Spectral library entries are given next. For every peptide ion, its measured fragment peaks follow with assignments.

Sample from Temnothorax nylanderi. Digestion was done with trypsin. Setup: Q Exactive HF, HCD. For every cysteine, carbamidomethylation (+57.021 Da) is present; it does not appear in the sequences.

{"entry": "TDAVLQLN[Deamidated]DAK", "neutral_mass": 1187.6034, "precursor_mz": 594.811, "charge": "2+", "peak_list": [[123.989, 3], [129.037, 1], [129.066, 2], [129.103, 13, "y(1)-H2O"], [130.031, 2], [130.087, 4, "y(1)-NH3"], [133.043, 2], [134.027, 4], [134.993, 2], [136.076, 9], [142.033, 3], [143.016, 2], [143.118, 3], [144.049, 3], [146.064, 20], [147.113, 6, "y(1)"], [148.059, 2], [150.990, 1], [158.027, 1], [160.043, 22], [161.027, 2], [171.048, 2], [171.077, 4], [171.114, 2], [175.119, 3], [176.020, 11], [178.037, 1], [178.054, 100], [179.038, 2], [180.049, 8], [185.164, 1], [187.042, 2], [189.087, 5, "a(2)"], [192.016, 3], [192.999, 2], [194.031, 4], [195.538, 1], [199.181, 4], [200.140, 2, "y(2)-H2O"], [203.020, 2], [204.950, 2], [210.026, 36], [212.020, 3], [212.042, 5], [215.102, 2], [215.140, 2], [217.082, 21, "b(2)"], [218.150, 3, "y(2)"], [228.258, 11], [236.041, 3], [242.150, 2], [246.126, 2], [250.121, 2], [260.042, 9], [262.058, 4], [268.864, 2], [269.872, 2], [276.178, 2], [278.053, 3], [285.010, 4], [286.010, 3], [286.142, 2], [288.120, 18, "b(3)"], [296.048, 1], [330.901, 5], [333.177, 2, "y(3)"], [341.184, 3], [344.142, 1], [351.051, 4], [355.071, 6], [356.070, 6], [359.193, 2, "a(4)"], [366.086, 5], [377.005, 2], [378.013, 3], [387.193, 1, "b(4)"], [416.044, 2], [416.918, 3], [448.206, 4, "y(4)"], [458.932, 4], [459.935, 6], [472.199, 1], [475.727, 4], [524.253, 4], [561.290, 6, "y(5)"], [671.332, 2, "y(6)-H2O"], [672.326, 2, "y(6)-NH3"], [689.348, 5, "y(6)"], [698.359, 2], [767.396, 2], [801.450, 2], [802.435, 15, "y(7)"], [813.380, 2], [833.431, 2], [901.499, 4, "y(8)"], [972.559, 3], [973.530, 2], [1032.446, 2], [1039.147, 1], [1047.495, 2]]}
Probability correct: 99%